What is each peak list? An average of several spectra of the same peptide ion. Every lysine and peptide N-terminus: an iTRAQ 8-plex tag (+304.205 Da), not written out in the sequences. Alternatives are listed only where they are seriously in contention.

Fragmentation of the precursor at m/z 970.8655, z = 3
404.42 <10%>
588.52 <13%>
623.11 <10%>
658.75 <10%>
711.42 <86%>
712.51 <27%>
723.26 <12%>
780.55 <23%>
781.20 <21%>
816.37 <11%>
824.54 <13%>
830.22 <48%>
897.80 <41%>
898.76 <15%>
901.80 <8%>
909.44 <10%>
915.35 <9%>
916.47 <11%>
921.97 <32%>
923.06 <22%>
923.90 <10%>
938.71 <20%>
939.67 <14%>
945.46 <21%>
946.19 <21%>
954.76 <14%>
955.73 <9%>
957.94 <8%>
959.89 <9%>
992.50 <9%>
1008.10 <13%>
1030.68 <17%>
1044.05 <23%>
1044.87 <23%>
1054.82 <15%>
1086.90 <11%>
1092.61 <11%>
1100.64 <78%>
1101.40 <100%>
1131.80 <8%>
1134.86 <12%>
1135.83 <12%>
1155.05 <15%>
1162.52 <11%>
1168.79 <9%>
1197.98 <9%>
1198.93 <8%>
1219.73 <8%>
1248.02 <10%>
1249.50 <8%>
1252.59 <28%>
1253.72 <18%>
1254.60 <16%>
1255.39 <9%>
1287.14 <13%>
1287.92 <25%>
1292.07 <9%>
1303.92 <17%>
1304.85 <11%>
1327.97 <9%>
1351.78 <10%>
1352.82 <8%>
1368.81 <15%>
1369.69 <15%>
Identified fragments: 711.42 (y5), 824.54 (y6 +L), 938.71 (y7 +N), 1252.59 (y9 +WQ), 1351.78 (y10 +V), 1162.52 (y19++), 1197.98 (y20++ +A), 404.42 (b1 +V), 588.52 (b3 +IA), 897.80 (b6 +PIV), 1131.80 (b8 +PH), 623.11 (b9++ +L), 658.75 (b10++ +A), 723.26 (b11++ +E), 830.22 (b13++ +DV), 1044.05 (b16++ +WQN), 1100.64 (b17++ +L), 1368.81 (b21++), 780.55 (b12++ or b5-H2O), 712.51 (y5 isotope), 898.76 (b6 isotope), 939.67 (y7 isotope), 1253.72 (y9 isotope), 1352.82 (y10 isotope)
Leading candidate: VIAPIVPHLAEDVWQNLPFEYR
Chance of being right: 0.99
Also possible: none
Molecular formula: C131[13C]7H208N33[15N]O35; Calculated monoisotopic mass: 2909.5747 Da; Explained intensity: 47%; Backbone bonds with an ion: 14 of 21; Source protein: Isoleucine--tRNA ligase, chloroplastic/mitochondrial (OVA2, Q8RXK8); Position in protein: 891-912

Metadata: Species of origin: Arabidopsis thaliana. Fragmentation mode: CID. MS2 resolution: low (0.5 m/z tolerance).